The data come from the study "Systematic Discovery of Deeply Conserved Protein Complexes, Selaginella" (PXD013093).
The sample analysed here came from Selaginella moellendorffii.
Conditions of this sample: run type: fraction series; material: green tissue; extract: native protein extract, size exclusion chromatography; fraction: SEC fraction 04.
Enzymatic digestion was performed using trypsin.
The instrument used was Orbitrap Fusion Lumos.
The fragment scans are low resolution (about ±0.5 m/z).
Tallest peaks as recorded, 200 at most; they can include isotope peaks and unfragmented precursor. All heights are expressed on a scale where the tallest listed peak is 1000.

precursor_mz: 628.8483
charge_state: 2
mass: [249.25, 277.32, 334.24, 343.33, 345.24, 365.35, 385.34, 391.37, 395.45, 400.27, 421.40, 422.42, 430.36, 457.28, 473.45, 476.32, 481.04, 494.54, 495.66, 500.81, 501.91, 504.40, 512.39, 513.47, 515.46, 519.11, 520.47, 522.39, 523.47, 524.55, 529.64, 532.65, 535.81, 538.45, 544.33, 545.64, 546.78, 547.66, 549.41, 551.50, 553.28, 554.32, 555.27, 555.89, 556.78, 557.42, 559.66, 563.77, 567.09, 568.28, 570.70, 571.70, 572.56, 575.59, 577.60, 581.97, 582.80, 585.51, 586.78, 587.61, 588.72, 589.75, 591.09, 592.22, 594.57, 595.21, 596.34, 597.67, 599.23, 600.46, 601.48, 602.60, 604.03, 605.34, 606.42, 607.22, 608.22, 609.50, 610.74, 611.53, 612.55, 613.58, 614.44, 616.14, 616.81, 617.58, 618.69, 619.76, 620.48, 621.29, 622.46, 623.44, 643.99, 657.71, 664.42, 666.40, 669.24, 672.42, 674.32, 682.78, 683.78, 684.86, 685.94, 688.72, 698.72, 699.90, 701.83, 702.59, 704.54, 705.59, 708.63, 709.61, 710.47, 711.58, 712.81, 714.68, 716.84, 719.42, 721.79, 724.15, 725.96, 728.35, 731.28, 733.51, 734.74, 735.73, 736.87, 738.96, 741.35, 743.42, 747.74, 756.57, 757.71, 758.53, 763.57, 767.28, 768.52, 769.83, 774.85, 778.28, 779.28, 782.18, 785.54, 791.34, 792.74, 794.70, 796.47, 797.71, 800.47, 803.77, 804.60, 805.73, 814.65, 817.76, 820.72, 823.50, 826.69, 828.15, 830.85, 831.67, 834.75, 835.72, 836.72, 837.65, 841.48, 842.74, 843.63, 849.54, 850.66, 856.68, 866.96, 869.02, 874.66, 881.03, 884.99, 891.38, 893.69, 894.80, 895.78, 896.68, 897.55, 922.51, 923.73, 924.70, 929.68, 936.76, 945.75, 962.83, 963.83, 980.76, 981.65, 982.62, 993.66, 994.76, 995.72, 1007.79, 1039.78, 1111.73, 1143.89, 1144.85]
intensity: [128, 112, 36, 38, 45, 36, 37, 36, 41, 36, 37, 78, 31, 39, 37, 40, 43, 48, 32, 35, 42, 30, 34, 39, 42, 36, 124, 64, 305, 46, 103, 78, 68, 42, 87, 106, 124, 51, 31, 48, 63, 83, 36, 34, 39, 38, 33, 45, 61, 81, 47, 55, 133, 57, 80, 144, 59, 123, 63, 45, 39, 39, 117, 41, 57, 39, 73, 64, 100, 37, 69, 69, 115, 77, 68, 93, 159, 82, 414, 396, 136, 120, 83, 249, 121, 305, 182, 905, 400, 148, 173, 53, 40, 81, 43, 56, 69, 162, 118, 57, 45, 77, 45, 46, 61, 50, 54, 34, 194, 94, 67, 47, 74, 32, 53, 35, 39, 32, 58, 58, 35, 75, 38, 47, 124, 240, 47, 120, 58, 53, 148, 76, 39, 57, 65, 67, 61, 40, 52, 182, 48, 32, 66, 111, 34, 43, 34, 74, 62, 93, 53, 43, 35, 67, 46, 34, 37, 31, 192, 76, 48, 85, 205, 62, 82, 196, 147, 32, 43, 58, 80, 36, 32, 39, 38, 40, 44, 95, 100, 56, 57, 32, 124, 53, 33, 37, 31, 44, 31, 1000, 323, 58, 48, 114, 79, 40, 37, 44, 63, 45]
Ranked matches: {"LYGSTLVTGFAK": "99%"}
Mods: none
Formula: C59H93N13O17
Intensity explained: 27%
Cleavages seen: 10 of 11
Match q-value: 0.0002
Source protein: methylcrotonoyl-CoA carboxylase (SELMODRAFT_182941, D8SV24)
Organism: Selaginella moellendorffii
Precursor neutral mass: 1255.682 Da
Fragment annotation:
  249.25 a2
  277.32 b2
  365.35 y3
  421.40 b4
  422.42 y4
  504.40 b5-18
  523.47 y5
  524.55 y5 isotope
  572.56 y11^2+
  617.58 b6-18
  619.76 prec-18^2+
  622.46 y6
  623.44 y6 isotope
  734.74 b7
  735.73 y7
  736.87 y7 isotope
  835.72 b8
  836.72 y8
  837.65 y8 isotope
  874.66 b9-18
  923.73 y9
  924.70 y9 isotope
  980.76 y10
  981.65 y10 isotope
  1039.78 b10